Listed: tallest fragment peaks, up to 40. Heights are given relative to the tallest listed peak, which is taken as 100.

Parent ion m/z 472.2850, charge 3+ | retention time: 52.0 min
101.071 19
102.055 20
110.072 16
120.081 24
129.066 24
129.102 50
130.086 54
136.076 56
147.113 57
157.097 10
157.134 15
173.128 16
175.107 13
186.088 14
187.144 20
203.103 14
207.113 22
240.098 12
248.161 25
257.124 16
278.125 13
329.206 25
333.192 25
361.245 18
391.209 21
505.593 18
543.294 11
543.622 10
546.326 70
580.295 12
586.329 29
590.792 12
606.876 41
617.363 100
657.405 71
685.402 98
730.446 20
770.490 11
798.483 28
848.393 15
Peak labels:
147.113 y1 +K
248.161 y2 +T
361.245 y3 +L
546.326 y5 +GQ
617.363 y6 +A
730.446 y7 +L
606.876 y12^2
657.405 y13^2 +T
203.103 b2 +TT
586.329 b6
685.402 b7 +V
798.483 b8 +L
129.102 y1-18
130.086 y1-17
175.107 a2
770.490 a8
129.066 int. AG
157.097 int. GV
186.088 int. GQ
257.124 int. AGQ
101.071 Imm-Q
Top candidate: TTLRGGVLAGQLTK (confidence 99%)
Modified residues: none | Formula: C61H111N19O19 | Matched intensity: 68% | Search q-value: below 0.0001 | Protein: Lysophosphatidic acid phosphatase type 6 (Acp6, Q8BP40) | Observed mass: 1413.833 Da | Stretches of unproven order: L3-G6, G10-Q11

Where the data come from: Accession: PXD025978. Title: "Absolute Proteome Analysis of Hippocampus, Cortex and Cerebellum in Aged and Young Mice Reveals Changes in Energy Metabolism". The sample under study is from Mus musculus. Conditions of this sample: strain: C57BL/10J; extract: SDS lysate, MED FASP LysC and trypsin digest. The enzyme used for digestion was trypsin. The measurements used Q Exactive HF as the mass spectrometer and HCD for fragmentation.